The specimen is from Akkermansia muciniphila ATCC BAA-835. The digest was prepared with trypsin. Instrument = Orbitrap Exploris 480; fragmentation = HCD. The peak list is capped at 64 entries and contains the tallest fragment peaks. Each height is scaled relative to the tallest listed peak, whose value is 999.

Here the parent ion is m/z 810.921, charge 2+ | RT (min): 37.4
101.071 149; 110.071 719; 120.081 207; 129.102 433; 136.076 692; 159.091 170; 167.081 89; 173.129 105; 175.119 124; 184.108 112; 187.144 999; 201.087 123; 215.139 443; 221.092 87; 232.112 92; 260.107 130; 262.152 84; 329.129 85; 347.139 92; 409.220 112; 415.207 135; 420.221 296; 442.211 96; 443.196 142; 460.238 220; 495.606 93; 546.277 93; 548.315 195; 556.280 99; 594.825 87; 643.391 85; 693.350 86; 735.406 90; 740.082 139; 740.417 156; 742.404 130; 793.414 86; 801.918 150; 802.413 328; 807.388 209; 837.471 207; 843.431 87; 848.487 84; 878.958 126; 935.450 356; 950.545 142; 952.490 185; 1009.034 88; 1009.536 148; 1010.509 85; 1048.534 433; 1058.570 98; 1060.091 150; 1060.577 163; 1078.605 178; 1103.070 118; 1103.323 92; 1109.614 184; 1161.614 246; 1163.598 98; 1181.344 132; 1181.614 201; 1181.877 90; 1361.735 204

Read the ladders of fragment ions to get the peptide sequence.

Precursor m/z = 810.921, charge = 2+, neutral mass = 1619.827 Da.

With water plus a proton (19.018) as the starting point, the y ladder from the C-terminus reads:
y1 175.119: +156.101 = R
y2 262.152: +87.033 = S
y3 409.220: +147.068 = F
y4 546.277: +137.057 = H
y5 693.350: +147.073 = F
y6 807.388: +114.038 = N
y7 935.450: +128.062 = Q
y8 1048.534: +113.084 = L/I
y9 1161.614: +113.080 = L/I
y11 1361.735: +200.121 = a gap consistent with L/I + S, or T + V
Remainder from the last y ion to MH+: 259.10 = a gap consistent with C + R, or M + Q

We read the b series from the N-terminus, starting from a proton (1.007):
b2 260.107: +259.100 = a gap consistent with C + R, or M + Q
b3 347.139: +87.032 = S

Across the two ladders, b 347.139 to the complement of y 1161.614: 113.09 = L/I

Combined: [259.100]SLLLQNFHFSR. These steps give only the mass of each gap. L is written for L/I.

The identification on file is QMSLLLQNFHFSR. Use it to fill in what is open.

QM accounts for the 259.100 gap (calc. 259.099).
Calculated mass 1619.824 Da; observed 1619.827 Da.

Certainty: firm
Peak assignments:
101.071	a1
110.071	H immonium
120.081	F immonium
175.119	y1
232.112	a2
260.107	b2
262.152	y2
329.129	b3-H2O
347.139	b3
409.220	y3
442.211	b4-H2O
443.196	b4-NH3
546.277	y4
556.280	b5-NH3
693.350	y5
801.918	parent-H2O 2+
802.413	parent-NH3 2+
807.388	y6
935.450	y7
1048.534	y8
1161.614	y9
1361.735	y11